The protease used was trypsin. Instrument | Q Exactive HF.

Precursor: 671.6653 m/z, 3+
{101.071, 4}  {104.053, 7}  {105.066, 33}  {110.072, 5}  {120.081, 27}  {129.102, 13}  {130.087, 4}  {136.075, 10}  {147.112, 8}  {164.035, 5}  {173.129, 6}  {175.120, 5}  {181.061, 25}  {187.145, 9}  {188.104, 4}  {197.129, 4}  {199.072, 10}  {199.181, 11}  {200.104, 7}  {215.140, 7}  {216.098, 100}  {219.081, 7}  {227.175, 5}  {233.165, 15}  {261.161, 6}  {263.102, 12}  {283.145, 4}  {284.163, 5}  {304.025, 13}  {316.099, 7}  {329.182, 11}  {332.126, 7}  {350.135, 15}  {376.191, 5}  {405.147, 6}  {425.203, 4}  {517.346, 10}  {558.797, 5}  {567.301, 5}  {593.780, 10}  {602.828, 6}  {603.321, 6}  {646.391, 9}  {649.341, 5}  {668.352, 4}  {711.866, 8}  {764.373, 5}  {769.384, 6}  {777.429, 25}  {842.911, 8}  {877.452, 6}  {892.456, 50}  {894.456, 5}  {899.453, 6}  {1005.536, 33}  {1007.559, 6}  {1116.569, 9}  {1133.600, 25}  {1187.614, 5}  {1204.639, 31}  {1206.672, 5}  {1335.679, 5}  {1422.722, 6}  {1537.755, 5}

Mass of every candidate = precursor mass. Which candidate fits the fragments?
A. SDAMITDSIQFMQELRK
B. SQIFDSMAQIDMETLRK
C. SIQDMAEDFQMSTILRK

SQIFDSMAQIDMETLRK, labeled B.

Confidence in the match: near certain
Peaks accounted for: 147.112 is y1; 517.346 is y4; 646.391 is y5; 777.429 is y6; 892.456 is y7; 1005.536 is y8; 1133.600 is y9; 567.301 is y9++; 1204.639 is y10; 602.828 is y10++; 1335.679 is y11; 668.352 is y11++; 1422.722 is y12; 711.866 is y12++; 1537.755 is y13; 769.384 is y13++; 842.911 is y14++; 899.453 is y15++; 216.098 is b2; 329.182 is b3; 129.102 is y1-H2O; 130.087 is y1-NH3; 1116.569 is y9-NH3; 558.797 is y9-NH3++; 1187.614 is y10-NH3; 199.072 is b2-NH3; 188.104 is a2; 187.145 is internal TL-CO; 197.129 is internal TL-H2O; 200.104 is internal AQ; 215.140 is internal TL; 219.081 is internal SM; 233.165 is internal IF-CO; 261.161 is internal IF; 263.102 is internal FD; 332.126 is internal FDS-H2O; 350.135 is internal FDS; 376.191 is internal IFD; 405.147 is internal DSMA; 101.071 is Q immonium; 104.053 is M immonium; 120.081 is F immonium